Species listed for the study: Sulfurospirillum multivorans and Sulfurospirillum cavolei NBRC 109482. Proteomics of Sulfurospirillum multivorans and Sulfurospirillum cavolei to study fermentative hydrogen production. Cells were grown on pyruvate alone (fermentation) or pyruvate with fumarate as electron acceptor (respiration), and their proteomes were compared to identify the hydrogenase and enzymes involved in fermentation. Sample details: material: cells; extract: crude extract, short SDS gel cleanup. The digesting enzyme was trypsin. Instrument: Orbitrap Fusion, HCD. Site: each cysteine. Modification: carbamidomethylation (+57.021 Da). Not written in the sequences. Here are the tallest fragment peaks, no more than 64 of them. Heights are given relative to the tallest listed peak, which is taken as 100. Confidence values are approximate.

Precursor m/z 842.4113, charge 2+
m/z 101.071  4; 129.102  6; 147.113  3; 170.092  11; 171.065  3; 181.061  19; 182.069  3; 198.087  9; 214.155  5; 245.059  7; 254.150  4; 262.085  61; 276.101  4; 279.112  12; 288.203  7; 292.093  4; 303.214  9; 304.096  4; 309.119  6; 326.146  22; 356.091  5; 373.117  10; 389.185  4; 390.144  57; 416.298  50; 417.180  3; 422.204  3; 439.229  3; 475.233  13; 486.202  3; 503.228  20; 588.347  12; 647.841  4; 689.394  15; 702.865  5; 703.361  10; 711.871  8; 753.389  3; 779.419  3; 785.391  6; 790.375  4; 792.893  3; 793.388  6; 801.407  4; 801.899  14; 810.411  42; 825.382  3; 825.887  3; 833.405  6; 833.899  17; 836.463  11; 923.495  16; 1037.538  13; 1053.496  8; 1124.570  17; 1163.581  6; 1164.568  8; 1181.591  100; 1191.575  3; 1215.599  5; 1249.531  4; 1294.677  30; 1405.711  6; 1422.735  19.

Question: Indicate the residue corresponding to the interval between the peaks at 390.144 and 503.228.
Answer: Gap: 113.084 | Match: leucine or isoleucine (L/I) | Residue mass: 113.084

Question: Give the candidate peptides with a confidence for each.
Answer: NM[+15.9949]QIGSNSFTGDIRK (confidence 0.99)

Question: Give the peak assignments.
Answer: 1181.591 -> y11 | 262.085 -> b2 | 390.144 -> b3 | 416.298 -> y3 | 810.411 -> precursor-CH4SO^2 | 1294.677 -> y12 | 326.146 -> b3-CH4SO | 503.228 -> b4 | 1422.735 -> y13 | 1124.570 -> y10 | 833.899 -> precursor-NH3^2 | 923.495 -> y8 | 689.394 -> y6 | 1037.538 -> y9 | 475.233 -> a4 | 588.347 -> y5 | 836.463 -> y7 | 373.117 -> b3-NH3 | 703.361 -> y13-NH3^2 | 198.087 -> b2-CH4SO | 303.214 -> y2 | 711.871 -> y13^2 | 1164.568 -> y11-NH3 | 245.059 -> b2-NH3 | 785.391 -> y14^2 | 833.405 -> precursor-H2O^2 | 1405.711 -> y13-NH3 | 129.102 -> y1-H2O | 1163.581 -> y11-H2O | 702.865 -> y13-H2O^2 | 389.185 -> int(M[+15.9949]QI) | 647.841 -> y12^2 | 276.101 -> int(M[+15.9949]Q) | 101.071 -> imm. Q | 753.389 -> y14-CH4SO^2 | 439.229 -> b4-CH4SO | 486.202 -> b4-NH3 | 147.113 -> y1